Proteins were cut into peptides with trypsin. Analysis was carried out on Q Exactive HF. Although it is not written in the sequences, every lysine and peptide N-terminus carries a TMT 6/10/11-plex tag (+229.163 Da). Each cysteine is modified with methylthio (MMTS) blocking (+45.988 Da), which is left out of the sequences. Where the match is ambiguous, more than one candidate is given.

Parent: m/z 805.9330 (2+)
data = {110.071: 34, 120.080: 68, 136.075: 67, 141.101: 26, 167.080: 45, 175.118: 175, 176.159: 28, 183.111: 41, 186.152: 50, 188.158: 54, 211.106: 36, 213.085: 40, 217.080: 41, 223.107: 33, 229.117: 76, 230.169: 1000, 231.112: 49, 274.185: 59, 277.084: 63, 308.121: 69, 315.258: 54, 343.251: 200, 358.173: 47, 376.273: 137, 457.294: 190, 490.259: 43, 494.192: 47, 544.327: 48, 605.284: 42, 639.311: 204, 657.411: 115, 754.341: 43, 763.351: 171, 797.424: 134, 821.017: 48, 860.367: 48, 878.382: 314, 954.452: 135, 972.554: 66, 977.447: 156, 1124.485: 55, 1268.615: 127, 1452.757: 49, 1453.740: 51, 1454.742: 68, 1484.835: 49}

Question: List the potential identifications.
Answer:
1. INSITVDNCK - 99%

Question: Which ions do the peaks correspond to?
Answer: intact tag = 230.169, a(1) = 315.258, b(1) = 343.251, y(1) = 376.273, b(2) = 457.294, b(3) = 544.327, y(3) = 639.311, b(4) = 657.411, y(4) = 754.341, precursor-NH3++ = 797.424, y(6) = 954.452, b(7) = 972.554, y(9) = 1268.615

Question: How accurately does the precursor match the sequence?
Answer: The deviation from the calculated m/z of 805.9359 is -3.7 ppm.

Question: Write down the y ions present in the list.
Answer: y1, y3, y4, y6 and y9.

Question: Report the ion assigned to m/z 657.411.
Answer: m/z 657.411, ion b(4), the first 4 residues (INSI), charge 1+.